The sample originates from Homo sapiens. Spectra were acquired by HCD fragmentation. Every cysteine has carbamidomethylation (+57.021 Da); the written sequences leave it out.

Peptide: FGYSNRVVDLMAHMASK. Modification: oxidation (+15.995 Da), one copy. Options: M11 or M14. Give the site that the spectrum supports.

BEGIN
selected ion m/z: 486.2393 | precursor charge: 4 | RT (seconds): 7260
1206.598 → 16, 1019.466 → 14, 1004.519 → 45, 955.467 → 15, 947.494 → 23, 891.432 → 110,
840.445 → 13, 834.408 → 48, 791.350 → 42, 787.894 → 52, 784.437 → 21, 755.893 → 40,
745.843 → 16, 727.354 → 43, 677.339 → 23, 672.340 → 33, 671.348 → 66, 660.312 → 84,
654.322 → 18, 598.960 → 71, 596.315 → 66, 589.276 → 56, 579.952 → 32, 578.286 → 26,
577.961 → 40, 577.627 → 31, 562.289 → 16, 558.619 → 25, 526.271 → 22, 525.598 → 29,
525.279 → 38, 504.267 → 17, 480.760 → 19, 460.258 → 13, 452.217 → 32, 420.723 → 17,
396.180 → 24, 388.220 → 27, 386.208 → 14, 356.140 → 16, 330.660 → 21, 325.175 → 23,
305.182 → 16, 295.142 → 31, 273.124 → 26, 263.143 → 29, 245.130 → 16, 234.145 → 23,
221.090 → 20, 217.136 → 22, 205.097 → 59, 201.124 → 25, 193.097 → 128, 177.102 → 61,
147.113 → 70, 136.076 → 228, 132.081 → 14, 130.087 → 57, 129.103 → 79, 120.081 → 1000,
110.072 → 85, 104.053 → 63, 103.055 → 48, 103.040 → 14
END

For y4 at 452.217, y5 at 589.276 and y6 at 660.312, M14 gives a match and placement on M11 gives none. M14 is the modified position, so the peptide reads FGYSNRVVDLMAHM(ox)ASK.

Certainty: very strong
What each peak is: 104.053 [imm(M)]; 110.072 [imm(H)]; 120.081 [imm(F)]; 129.103 [y1-H2O]; 130.087 [y1-NH3]; 136.076 [imm(Y)]; 147.113 [y1]; 177.102 [a2]; 193.097 [internal GY-CO]; 205.097 [b2]; 217.136 [internal LM-CO]; 221.090 [internal GY]; 234.145 [y2]; 245.130 [internal LM]; 263.143 [y5-CH4SO++]; 295.142 [y5++]; 305.182 [y3]; 330.660 [y6++]; 356.140 [internal AHM(ox)]; 388.220 [y4-CH4SO]; 396.180 [y7++]; 452.217 [y4]; 525.279 [y5-CH4SO]; 525.598 [y14+++]; 579.952 [y15+++]; 589.276 [y5]; 596.315 [y6-CH4SO]; 598.960 [y16+++]; 660.312 [y6]; 677.339 [b12++]; 727.354 [y7-CH4SO]; 755.893 [y14-CH4SO++]; 787.894 [y14++]; 791.350 [y7]; 840.445 [y8-CH4SO]; 955.467 [y9-CH4SO]; 1019.466 [y9]